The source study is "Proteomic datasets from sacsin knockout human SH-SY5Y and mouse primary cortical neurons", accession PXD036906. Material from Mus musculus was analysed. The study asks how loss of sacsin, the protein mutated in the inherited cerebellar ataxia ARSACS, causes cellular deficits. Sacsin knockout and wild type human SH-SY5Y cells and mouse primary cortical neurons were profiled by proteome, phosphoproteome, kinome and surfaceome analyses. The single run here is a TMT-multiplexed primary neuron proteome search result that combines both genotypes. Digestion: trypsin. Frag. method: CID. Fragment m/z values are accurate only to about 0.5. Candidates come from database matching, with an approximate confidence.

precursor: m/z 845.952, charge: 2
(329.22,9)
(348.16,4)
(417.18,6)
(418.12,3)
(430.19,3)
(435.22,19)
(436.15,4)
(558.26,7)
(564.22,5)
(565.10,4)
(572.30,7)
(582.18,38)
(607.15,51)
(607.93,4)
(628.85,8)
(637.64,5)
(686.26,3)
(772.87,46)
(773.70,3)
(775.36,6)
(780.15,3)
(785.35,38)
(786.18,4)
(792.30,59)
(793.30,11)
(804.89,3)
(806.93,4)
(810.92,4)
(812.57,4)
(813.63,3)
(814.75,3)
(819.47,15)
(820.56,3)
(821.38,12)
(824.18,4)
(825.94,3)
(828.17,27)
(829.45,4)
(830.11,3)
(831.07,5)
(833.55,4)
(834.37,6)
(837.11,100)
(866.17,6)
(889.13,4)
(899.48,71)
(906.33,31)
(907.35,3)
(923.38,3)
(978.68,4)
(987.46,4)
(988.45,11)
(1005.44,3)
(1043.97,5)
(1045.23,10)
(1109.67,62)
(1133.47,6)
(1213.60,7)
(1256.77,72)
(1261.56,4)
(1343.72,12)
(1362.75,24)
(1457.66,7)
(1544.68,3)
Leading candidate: (tmt)-VTQQVNPIFSNSQ, 99%
Share of listed intensity explained: 70%
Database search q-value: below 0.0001
Neutral mass: 1689.889 Da
Annotation: precursor-H2O 2+ = 837.11; b(9) = 1256.77; b(6) = 899.48; b(8) = 1109.67; y(7) = 792.30; y(5) = 582.18; b(5) = 785.35; y(8) = 906.33; y(12) = 1362.75; y(4) = 435.22; b(10) = 1343.72; y(9)-NH3 = 988.45; y(7) 13C = 793.30; b(1) = 329.22; b(11) = 1457.66; b(3) = 558.26; y(10) = 1133.47; y(4)-H2O = 417.18; y(7)-NH3 = 775.36; y(5)-H2O = 564.22; b(7)-H2O = 978.68; y(9)-H2O = 987.46; y(11) = 1261.56; y(4) 13C = 436.15; b(5) 13C = 786.18; y(3) = 348.16; b(4) = 686.26; y(9) = 1005.44; y(8) 13C = 907.35; b(12) = 1544.68; b(2) = 430.19